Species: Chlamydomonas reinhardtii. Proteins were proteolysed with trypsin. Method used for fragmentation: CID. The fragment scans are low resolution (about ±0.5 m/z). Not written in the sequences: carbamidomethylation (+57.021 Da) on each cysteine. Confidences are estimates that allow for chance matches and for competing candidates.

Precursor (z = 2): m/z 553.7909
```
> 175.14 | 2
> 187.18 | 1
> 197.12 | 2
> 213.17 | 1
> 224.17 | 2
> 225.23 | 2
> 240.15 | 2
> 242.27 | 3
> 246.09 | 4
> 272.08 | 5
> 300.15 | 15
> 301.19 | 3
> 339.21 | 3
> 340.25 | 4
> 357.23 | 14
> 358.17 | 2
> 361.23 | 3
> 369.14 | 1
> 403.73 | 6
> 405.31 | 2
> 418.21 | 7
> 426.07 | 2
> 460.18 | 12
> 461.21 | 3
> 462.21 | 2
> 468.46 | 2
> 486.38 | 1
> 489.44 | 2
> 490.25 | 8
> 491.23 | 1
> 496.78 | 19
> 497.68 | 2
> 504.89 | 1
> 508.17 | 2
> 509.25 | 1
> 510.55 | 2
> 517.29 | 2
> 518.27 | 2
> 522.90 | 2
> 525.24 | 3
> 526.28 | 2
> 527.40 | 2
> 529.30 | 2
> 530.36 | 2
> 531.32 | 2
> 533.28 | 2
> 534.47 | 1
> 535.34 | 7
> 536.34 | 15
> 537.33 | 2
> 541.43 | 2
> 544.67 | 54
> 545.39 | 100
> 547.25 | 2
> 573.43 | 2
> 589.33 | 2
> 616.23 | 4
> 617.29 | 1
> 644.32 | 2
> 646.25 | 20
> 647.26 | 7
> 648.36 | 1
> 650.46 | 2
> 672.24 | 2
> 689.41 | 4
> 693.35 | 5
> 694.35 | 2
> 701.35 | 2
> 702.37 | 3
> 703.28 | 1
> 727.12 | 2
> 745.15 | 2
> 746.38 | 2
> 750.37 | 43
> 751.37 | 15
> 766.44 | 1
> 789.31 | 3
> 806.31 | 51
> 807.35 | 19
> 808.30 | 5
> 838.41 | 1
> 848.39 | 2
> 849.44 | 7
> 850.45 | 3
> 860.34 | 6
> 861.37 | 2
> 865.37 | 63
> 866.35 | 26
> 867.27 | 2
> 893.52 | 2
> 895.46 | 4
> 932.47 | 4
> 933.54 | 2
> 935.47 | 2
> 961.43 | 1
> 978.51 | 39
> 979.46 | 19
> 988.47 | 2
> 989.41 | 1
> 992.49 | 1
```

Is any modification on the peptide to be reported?
None to report.

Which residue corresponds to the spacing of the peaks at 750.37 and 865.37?
The spacing comes out at 115.00. That corresponds to aspartate (D), residue mass 115.03.

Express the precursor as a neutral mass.
Computed: 1105.567 Da. Method: (m/z − 1.00728) × 2.

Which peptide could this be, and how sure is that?
1. KLDGFQGWR (99%)

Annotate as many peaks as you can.
b2: 242.27
b3-18: 339.21
b3-17: 340.25
b3: 357.23
b3+i: 358.17
y2: 361.23
y3: 418.21
y4-17: 529.30
p-18(2+): 544.67
b6-17: 672.24
b6: 689.41
y5: 693.35
y5+i: 694.35
b7: 746.38
y6: 750.37
y6+i: 751.37
y7-17: 848.39
y7: 865.37
y7+i: 866.35
b8: 932.47
b8+i: 933.54
y8: 978.51
y8+i: 979.46